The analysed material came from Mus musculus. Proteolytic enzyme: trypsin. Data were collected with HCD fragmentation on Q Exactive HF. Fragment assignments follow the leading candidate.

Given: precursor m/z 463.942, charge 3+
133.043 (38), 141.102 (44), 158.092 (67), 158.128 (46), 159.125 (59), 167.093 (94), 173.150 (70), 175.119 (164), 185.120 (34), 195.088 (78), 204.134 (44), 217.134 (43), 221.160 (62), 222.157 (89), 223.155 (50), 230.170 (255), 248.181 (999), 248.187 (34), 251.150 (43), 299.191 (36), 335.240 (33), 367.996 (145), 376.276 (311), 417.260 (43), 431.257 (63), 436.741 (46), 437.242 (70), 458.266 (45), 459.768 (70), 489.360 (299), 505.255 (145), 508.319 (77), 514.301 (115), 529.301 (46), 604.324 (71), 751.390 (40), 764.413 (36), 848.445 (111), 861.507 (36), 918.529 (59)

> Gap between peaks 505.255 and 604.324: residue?
The match is valine (V): gap 99.069, residue mass 99.068.

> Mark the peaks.
175.12 y1, 505.26 y4, 604.32 y5, 751.39 y6, 848.45 y7, 158.09 y1-NH3, 458.27 prec-NH3+++, 133.04 immonium C(cam), 230.17 whole tag

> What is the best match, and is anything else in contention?
[TMT6plex]-RRPFVGC[Carbamidomethyl]LR (confidence 0.99)

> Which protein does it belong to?
Contactin-associated protein 1 (Cntnap1, O54991), residues 925 to 933.